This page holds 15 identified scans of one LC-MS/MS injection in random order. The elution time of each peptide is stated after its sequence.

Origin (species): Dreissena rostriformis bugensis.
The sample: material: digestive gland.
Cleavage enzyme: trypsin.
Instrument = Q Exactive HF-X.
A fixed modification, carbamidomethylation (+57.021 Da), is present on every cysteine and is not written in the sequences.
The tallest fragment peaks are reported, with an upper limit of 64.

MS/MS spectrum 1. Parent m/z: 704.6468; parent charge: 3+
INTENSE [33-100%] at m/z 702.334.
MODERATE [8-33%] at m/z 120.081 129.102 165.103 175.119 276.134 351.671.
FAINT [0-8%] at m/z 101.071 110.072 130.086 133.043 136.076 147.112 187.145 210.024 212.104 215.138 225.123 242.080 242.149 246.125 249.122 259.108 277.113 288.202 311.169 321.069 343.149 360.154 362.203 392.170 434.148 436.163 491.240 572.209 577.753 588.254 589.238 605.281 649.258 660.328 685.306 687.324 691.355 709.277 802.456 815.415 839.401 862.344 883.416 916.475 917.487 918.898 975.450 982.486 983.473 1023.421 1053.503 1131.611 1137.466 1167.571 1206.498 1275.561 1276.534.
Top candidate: FQCCLKGENCIPNVGCR [0.99]
Assigned peaks: 101.071 is immonium Q, 120.081 is immonium F, 133.043 is immonium C(cam), 175.119 is y1, 212.104 is int(PN), 246.125 is y4++, 259.108 is b2-NH3, 276.134 is b2, 311.169 is int(PNV), 321.069 is int(CC), 351.671 is y6++, 392.170 is y3, 434.148 is int(CCL), 436.163 is b3, 491.240 is y4, 588.254 is y5-NH3, 605.281 is y5, 649.258 is b10++, 685.306 is y6-NH3, 702.334 is y6, 709.277 is b5, 815.415 is y7, 918.898 is y15++, 975.450 is y8, 1023.421 is b8, 1137.466 is b9, 1275.561 is y11
RT: 71.2 min

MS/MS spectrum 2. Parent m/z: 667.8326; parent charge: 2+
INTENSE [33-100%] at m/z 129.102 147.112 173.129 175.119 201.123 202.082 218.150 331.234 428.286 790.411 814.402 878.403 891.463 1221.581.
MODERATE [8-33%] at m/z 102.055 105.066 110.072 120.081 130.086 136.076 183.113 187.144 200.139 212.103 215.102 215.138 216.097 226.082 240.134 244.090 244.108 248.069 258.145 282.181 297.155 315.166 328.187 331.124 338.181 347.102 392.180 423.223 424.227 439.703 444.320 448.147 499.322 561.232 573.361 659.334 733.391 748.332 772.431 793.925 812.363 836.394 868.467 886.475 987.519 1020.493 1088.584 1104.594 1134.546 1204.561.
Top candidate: ISNETGCEILAK [0.99]
Assigned peaks: 102.055 is immonium E, 129.102 is y1-H2O, 130.086 is y1-NH3, 147.112 is y1, 173.129 is a2, 183.113 is b2-H2O, 200.139 is y2-H2O, 201.123 is b2, 218.150 is y2, 297.155 is b3-H2O, 315.166 is b3, 331.124 is int(SNE), 331.234 is y3, 347.102 is int(GCE), 444.320 is y4, 448.147 is int(ETGC), 573.361 is y5, 733.391 is y6, 790.411 is y7, 891.463 is y8, 1020.493 is y9, 1134.546 is y10, 1204.561 is y11-NH3, 1221.581 is y11
RT: 62.1 min

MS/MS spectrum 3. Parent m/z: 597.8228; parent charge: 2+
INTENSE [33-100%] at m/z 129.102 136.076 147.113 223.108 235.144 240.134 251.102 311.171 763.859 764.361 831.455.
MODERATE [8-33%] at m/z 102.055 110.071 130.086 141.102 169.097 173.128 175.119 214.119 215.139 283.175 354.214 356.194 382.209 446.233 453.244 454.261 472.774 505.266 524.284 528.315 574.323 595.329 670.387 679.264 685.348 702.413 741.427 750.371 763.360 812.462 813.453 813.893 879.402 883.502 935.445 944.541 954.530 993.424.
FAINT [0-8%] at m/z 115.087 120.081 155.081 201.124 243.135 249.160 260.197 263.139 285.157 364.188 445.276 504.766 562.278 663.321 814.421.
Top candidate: SYIEKENALK [0.99]
Assigned peaks: 102.055 is immonium E, 129.102 is y1-H2O, 130.086 is y1-NH3, 136.076 is immonium Y, 147.113 is y1, 223.108 is a2, 251.102 is b2, 260.197 is y2, 364.188 is b3, 445.276 is y4, 472.774 is y8++, 574.323 is y5, 702.413 is y6, 750.371 is b6, 813.453 is y7-H2O, 831.455 is y7, 935.445 is b8, 944.541 is y8
RT: 40.6 min

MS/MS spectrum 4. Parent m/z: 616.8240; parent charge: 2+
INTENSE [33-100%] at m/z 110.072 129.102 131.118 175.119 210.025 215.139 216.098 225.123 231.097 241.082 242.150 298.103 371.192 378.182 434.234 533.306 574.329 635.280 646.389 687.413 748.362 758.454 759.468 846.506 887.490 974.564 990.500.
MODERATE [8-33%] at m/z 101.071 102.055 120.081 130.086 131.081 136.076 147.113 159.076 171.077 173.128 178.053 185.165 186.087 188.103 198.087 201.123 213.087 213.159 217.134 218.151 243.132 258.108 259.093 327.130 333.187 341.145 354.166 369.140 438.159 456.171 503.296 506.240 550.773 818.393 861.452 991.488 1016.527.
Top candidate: EEGASIIVTGTR [0.99]
Assigned peaks: 102.055 is a1, 175.119 is y1, 198.087 is int(GAS-H2O), 216.098 is int(GAS), 231.097 is a2, 241.082 is b2-H2O, 258.108 is int(EGA), 259.093 is b2, 298.103 is b3-H2O, 333.187 is y3, 369.140 is b4-H2O, 434.234 is y4, 456.171 is b5-H2O, 533.306 is y5, 646.389 is y6, 759.468 is y7, 846.506 is y8, 974.564 is y10
RT: 66.2 min

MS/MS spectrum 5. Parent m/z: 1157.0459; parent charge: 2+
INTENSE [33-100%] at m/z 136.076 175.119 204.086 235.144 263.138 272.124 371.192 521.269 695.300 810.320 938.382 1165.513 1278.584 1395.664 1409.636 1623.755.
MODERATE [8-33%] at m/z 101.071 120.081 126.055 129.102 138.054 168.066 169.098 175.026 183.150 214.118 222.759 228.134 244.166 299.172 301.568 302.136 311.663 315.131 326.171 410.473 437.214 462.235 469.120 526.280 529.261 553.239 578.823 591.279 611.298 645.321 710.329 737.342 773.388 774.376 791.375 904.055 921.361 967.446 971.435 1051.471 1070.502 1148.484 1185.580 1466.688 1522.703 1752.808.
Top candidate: VYLNAETLMLNIQDEEFDR [0.90]
Assigned peaks: 101.071 is immonium Q, 120.081 is immonium F, 136.076 is immonium Y, 175.119 is y1, 228.134 is int(LN), 235.144 is a2, 263.138 is b2, 299.172 is int(LNA), 302.136 is int(AET), 315.131 is int(NAE), 437.214 is y3, 462.235 is int(YLNA), 695.300 is y5, 773.388 is b7-H2O, 774.376 is b7-NH3, 810.320 is y6, 921.361 is y7-NH3, 938.382 is y7, 1051.471 is y8, 1148.484 is y9-NH3, 1165.513 is y9, 1278.584 is y10, 1409.636 is y11, 1522.703 is y12, 1623.755 is y13, 1752.808 is y14
RT: 156.4 min

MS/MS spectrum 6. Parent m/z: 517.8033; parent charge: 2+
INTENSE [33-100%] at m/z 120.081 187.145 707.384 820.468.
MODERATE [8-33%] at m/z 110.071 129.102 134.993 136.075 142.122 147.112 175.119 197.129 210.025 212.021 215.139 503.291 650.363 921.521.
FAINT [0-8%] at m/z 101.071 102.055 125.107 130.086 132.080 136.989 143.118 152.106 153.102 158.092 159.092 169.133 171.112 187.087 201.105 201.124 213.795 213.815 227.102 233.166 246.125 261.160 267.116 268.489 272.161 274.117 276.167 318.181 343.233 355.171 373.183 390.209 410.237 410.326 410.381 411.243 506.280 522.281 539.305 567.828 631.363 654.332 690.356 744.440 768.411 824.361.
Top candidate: LTIGFLNTR [0.99]
Assigned peaks: 120.081 is immonium F, 143.118 is int(IG-CO), 158.092 is y1-NH3, 171.112 is int(IG), 175.119 is y1, 187.145 is a2, 197.129 is b2-H2O, 215.139 is b2, 233.166 is int(FL-CO), 261.160 is int(FL), 272.161 is int(TIG), 276.167 is y2, 318.181 is int(IGF), 373.183 is y3-NH3, 390.209 is y3, 503.291 is y4, 650.363 is y5, 690.356 is y6-NH3, 707.384 is y6, 820.468 is y7, 921.521 is y8
RT: 103.5 min

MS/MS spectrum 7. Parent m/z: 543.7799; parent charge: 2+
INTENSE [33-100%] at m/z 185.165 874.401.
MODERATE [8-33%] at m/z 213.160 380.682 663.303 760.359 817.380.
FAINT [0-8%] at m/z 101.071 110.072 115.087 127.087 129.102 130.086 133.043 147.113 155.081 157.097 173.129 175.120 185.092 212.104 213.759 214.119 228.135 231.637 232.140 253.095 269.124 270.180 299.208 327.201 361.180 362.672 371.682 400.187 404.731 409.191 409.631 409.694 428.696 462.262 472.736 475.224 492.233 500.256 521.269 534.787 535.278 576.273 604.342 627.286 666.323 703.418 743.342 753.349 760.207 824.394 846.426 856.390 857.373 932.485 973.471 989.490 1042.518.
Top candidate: LVGGPSTNEGR [0.99]
Assigned peaks: 127.087 is int(GP-CO), 129.102 is int(VG-CO), 155.081 is int(GP), 157.097 is int(VG), 175.120 is y1, 185.092 is int(PS), 185.165 is a2, 212.104 is int(GGP), 213.160 is b2, 214.119 is int(VGG), 232.140 is y2, 270.180 is b3, 299.208 is a4, 327.201 is b4, 361.180 is y3, 371.682 is y7-H2O++, 380.682 is y7++, 400.187 is y8-H2O++, 409.191 is y8++, 428.696 is y9-H2O++, 475.224 is y4, 576.273 is y5, 663.303 is y6, 760.359 is y7, 817.380 is y8, 856.390 is y9-H2O, 857.373 is y9-NH3, 874.401 is y9, 973.471 is y10
RT: 21.9 min

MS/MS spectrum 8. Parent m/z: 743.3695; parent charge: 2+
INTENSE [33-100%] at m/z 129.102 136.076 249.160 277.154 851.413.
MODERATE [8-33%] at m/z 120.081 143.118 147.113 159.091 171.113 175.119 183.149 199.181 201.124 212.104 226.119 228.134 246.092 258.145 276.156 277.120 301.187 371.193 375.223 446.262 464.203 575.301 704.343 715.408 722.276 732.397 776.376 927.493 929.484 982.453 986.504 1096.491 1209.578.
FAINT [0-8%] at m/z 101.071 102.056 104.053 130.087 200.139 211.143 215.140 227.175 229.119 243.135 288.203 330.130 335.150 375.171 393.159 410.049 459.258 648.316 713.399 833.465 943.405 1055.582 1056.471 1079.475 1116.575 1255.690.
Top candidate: YLINMFEEAVEK [0.99]
Assigned peaks: 102.056 is immonium E, 104.053 is immonium M, 120.081 is immonium F, 129.102 is y1-H2O, 130.087 is y1-NH3, 136.076 is immonium Y, 143.118 is int(AV-CO), 147.113 is y1, 171.113 is int(AV), 199.181 is int(LI-CO), 200.139 is int(IN-CO), 201.124 is int(VE-CO), 227.175 is int(LI), 228.134 is int(IN), 229.119 is int(VE), 246.092 is int(NM), 249.160 is a2, 258.145 is y2-H2O, 276.156 is y2, 277.120 is int(FE), 277.154 is b2, 330.130 is int(EEA), 375.223 is y3, 393.159 is int(NMF), 446.262 is y4, 575.301 is y5, 704.343 is y6, 851.413 is y7, 982.453 is y8, 1079.475 is y9-NH3, 1096.491 is y9, 1209.578 is y10
RT: 134.1 min

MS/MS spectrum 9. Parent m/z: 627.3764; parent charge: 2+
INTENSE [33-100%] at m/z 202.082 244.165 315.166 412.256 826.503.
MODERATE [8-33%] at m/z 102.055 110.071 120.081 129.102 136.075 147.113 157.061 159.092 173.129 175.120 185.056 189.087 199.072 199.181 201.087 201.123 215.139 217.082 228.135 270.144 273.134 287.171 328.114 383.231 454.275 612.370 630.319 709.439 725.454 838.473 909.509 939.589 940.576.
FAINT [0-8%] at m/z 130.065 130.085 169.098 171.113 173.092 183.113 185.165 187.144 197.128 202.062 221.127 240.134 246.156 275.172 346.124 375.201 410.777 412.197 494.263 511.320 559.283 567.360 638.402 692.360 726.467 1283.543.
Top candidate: SNILTITVPAPK [0.99]
Assigned peaks: 129.102 is y1-H2O, 130.085 is y1-NH3, 147.113 is y1, 169.098 is int(PA), 173.129 is int(TV-CO), 183.113 is int(TV-H2O), 185.056 is b2-NH3, 187.144 is int(LT-CO), 197.128 is int(VP), 201.123 is int(TV), 202.082 is b2, 215.139 is int(LT), 228.135 is int(NI), 244.165 is y2, 287.171 is a3, 315.166 is b3, 412.256 is y4, 511.320 is y5, 612.370 is y6, 725.454 is y7, 826.503 is y8, 939.589 is y9
RT: 99.5 min

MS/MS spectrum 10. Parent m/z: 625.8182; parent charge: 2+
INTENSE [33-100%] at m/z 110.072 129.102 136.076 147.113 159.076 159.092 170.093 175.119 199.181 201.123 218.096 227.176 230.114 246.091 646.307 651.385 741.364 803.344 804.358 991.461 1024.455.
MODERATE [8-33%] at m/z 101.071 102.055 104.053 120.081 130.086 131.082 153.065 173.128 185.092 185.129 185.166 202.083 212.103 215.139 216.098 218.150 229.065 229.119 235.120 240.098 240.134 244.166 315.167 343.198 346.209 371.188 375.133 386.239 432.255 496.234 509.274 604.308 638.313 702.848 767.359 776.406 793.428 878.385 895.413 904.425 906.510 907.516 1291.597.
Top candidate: LLEQEEYQAK [0.99]
Assigned peaks: 101.071 is immonium Q, 102.055 is immonium E, 129.102 is y1-H2O, 130.086 is y1-NH3, 136.076 is immonium Y, 147.113 is y1, 199.181 is a2, 201.123 is y2-NH3, 218.150 is y2, 227.176 is b2, 346.209 is y3, 509.274 is y4, 638.313 is y5, 767.359 is y6, 878.385 is y7-NH3, 895.413 is y7, 1024.455 is y8
Probable second peptide in the scan: NMEVISNVSYHGDKER (3+, m/z 626.63): 175.119 is y1, 246.091 is b2, 375.133 is b3, 432.255 is y3, 604.308 is y5, 741.364 is y6, 904.425 is y7, 991.461 is y8, 1291.597 is y11
RT: 54.5 min

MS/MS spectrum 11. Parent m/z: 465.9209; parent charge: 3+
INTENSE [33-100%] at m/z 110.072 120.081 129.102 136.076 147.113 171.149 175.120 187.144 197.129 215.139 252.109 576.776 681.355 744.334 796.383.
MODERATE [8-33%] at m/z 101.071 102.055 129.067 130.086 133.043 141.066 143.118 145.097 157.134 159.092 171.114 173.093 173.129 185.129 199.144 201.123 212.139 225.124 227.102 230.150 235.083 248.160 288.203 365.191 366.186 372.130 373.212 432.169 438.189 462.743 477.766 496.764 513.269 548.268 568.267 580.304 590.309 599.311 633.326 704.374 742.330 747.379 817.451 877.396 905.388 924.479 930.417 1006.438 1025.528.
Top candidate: VVATTKDTYELR [0.99]
Assigned peaks: 102.055 is immonium E, 136.076 is immonium Y, 171.149 is a2, 175.120 is y1, 199.144 is b2, 288.203 is y2, 462.743 is y7++, 513.269 is y8++, 580.304 is y4, 590.309 is y10-H2O++, 599.311 is y10++, 681.355 is y5, 796.383 is y6, 924.479 is y7, 1025.528 is y8
RT: 49.0 min

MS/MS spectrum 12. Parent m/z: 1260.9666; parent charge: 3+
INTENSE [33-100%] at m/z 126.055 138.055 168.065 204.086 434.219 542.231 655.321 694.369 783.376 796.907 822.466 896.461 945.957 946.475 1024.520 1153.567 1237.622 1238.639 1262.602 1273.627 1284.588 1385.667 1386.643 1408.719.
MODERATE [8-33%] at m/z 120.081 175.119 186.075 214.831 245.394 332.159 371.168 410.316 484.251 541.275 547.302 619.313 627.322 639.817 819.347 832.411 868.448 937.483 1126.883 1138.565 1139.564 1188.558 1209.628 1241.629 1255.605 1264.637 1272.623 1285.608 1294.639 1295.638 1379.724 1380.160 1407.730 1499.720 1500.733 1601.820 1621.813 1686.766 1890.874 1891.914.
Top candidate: FQEHLQLQNVGINAANIGFSTLTMESDKFICVR [0.99]
Assigned peaks: 120.081 is immonium F, 175.119 is y1, 371.168 is int(NAAN), 434.219 is y3, 484.251 is int(QLQN), 542.231 is b4, 547.302 is y4, 619.313 is b10++, 627.322 is a5, 655.321 is b5, 694.369 is y5, 783.376 is b6, 796.907 is b14++, 822.466 is y6, 896.461 is b7, 937.483 is y7, 945.957 is y16++, 1024.520 is b8, 1138.565 is b9, 1139.564 is b9 isotope, 1153.567 is y9, 1209.628 is a10, 1237.622 is b10, 1272.623 is y23++, 1284.588 is y10, 1294.639 is b11, 1295.638 is b11 isotope, 1385.667 is y11, 1407.730 is b12, 1890.874 is y16
RT: 154.4 min

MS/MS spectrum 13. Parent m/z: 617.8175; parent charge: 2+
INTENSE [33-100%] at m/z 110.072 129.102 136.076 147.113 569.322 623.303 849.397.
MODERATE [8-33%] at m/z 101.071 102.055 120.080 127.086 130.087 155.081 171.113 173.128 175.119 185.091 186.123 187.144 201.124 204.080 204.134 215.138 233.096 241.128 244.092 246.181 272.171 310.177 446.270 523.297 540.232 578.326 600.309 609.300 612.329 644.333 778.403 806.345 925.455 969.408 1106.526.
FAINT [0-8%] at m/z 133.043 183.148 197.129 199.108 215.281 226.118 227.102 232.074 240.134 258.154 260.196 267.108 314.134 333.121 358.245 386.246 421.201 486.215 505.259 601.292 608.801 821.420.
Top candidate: KGSLPEPSEYK [0.99]
Assigned peaks: 102.055 is immonium E, 129.102 is y1-H2O, 130.087 is y1-NH3, 136.076 is immonium Y, 147.113 is y1, 186.123 is b2, 310.177 is y2, 314.134 is int(EPS), 358.245 is a4, 386.246 is b4, 421.201 is y3-H2O, 540.232 is int(PEPSE), 609.300 is parent-NH3++, 612.329 is b6, 623.303 is y5, 778.403 is b8-H2O, 849.397 is y7, 925.455 is b9, 1106.526 is y10
RT: 43.6 min

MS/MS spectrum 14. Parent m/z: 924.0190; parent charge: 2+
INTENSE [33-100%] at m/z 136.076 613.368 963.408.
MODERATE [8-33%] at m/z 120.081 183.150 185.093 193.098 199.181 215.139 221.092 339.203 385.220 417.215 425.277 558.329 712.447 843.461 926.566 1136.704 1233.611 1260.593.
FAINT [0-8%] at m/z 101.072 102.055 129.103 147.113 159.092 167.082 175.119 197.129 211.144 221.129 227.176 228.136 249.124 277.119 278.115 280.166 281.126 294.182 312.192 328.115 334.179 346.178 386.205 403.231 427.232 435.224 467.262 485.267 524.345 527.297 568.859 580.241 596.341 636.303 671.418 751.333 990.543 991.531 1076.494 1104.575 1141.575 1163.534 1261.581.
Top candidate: GYLTFEPITLVPIQQK [0.99]
Assigned peaks: 101.072 is immonium Q, 102.055 is immonium E, 120.081 is immonium F, 129.103 is y1-H2O, 136.076 is immonium Y, 147.113 is y1, 183.150 is int(PI-CO), 193.098 is a2, 197.129 is int(VP), 211.144 is int(PI), 215.139 is int(LT), 221.092 is b2, 221.129 is int(TF-CO), 249.124 is int(TF), 277.119 is int(FE), 294.182 is int(PIT-H2O), 312.192 is int(PIT), 334.179 is b3, 339.203 is int(PIQ), 385.220 is y3-H2O, 386.205 is y3-NH3, 403.231 is y3, 417.215 is b4-H2O, 425.277 is int(PITL), 435.224 is b4, 467.262 is int(PIQQ), 524.345 is int(PITLV), 568.859 is y10++, 596.341 is y5-NH3, 613.368 is y5, 712.447 is y6, 926.566 is y8, 1136.704 is y10
RT: 147.1 min

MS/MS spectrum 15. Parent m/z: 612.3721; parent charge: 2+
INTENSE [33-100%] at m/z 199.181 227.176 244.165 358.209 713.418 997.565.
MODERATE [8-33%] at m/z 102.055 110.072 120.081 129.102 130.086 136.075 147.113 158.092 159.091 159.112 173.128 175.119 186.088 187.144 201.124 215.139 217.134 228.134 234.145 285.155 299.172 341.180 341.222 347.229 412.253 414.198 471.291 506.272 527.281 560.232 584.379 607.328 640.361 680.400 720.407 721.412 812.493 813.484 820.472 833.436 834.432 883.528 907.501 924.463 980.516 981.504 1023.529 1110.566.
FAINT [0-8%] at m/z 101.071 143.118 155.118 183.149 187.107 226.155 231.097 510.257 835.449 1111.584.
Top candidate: LINAVELINPK [0.99]
Assigned peaks: 102.055 is immonium E, 129.102 is y1-H2O, 130.086 is y1-NH3, 147.113 is y1, 158.092 is int(NA-CO), 186.088 is int(NA), 199.181 is a2, 226.155 is y2-H2O, 227.176 is b2, 228.134 is int(IN), 244.165 is y2, 285.155 is int(NAV), 299.172 is int(INA), 341.180 is y3-NH3, 341.222 is b3, 358.209 is y3, 412.253 is b4, 414.198 is int(NAVE), 471.291 is y4, 584.379 is y5, 640.361 is b6, 713.418 is y6, 812.493 is y7, 883.528 is y8, 997.565 is y9
RT: 102.3 min